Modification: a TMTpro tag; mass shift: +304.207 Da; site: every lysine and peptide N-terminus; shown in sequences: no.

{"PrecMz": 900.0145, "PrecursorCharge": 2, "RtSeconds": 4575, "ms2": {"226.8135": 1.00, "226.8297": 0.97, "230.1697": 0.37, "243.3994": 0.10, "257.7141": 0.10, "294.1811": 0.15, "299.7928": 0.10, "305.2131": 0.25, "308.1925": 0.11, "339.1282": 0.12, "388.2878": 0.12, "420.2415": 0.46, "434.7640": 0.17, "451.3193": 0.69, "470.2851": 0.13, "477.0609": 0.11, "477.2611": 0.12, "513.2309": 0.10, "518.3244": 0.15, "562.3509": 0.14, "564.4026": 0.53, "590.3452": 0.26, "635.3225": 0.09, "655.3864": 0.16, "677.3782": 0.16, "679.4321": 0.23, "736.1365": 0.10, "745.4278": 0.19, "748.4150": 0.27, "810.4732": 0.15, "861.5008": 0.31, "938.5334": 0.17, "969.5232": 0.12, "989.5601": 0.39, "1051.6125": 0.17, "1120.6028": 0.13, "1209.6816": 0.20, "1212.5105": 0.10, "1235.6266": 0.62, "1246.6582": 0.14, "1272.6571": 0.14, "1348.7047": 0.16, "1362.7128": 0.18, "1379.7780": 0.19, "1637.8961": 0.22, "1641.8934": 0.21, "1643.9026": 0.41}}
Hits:
1. DGISALQMDIK (prob. 99%)
Elemental formula: C66[13C]14H137N15[15N]4O24S
Calculated mass: 1798.0156 Da
Precursor mass error: -0.6 ppm
Bonds covered: 10 of 10
Measured neutral mass: 1798.014 Da
Assigned peaks: {"y1": 451.3193, "b9": 1235.6266, "y2": 564.4026, "b1": 420.2415, "b7": 989.5601, "b6": 861.5008, "b5": 748.4150, "b3": 590.3452, "tag ion": 305.2131, "y3": 679.4321, "y8": 1209.6816, "y10": 1379.7780, "y5": 938.5334, "y6": 1051.6125, "b10": 1348.7047, "b4": 677.3782, "y4": 810.4732, "a3": 562.3509, "b8": 1120.6028, "b2": 477.2611}

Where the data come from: Proteins were proteolysed with trypsin. Run on Orbitrap Fusion Lumos.